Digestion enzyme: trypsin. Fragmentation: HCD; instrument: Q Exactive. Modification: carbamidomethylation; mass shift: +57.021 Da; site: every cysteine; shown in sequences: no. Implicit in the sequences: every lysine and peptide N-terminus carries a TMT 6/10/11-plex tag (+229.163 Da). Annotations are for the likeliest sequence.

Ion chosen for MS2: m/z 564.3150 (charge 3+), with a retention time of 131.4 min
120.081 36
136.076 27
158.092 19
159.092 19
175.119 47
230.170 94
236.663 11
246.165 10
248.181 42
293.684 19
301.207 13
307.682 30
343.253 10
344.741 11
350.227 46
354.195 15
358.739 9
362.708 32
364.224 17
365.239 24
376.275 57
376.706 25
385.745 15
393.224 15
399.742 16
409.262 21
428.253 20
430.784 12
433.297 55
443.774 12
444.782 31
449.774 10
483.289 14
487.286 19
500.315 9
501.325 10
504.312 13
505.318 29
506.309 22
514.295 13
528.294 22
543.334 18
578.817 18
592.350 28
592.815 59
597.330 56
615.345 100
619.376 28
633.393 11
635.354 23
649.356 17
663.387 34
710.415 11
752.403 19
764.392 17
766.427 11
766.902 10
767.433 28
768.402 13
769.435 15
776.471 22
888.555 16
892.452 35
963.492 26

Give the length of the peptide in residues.
The peptide is 10 residues long.

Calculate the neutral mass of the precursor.
1689.923 Da, the result of (m/z minus 1.00728) times 3.

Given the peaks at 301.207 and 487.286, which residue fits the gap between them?
That is a gap of 186.079, so it matches tryptophan (W) (residue mass 186.079).

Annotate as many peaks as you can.
y1 +K 376.275
y2 +E 505.318
y3 +S 592.350
y4 +A 663.387
y5 +L 776.471
b1 +A 301.207
b2 +W 487.286
b3 +Q 615.345
b4 +H 752.403
b4(2+) 376.706
b3-H2O 597.330
immonium Y 136.076
immonium W 159.092
cleaved tag 230.170

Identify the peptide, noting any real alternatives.
AWQHYLASEK
Reliability: secure

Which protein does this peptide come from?
WD repeat- and FYVE domain-containing protein 4 (WDFY4, Q6ZS81), residues 2170 to 2179.

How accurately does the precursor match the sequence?
The calculated m/z comes out at 564.3154, for an error of -0.7 ppm.

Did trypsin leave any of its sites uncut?
Missed cleavages: none.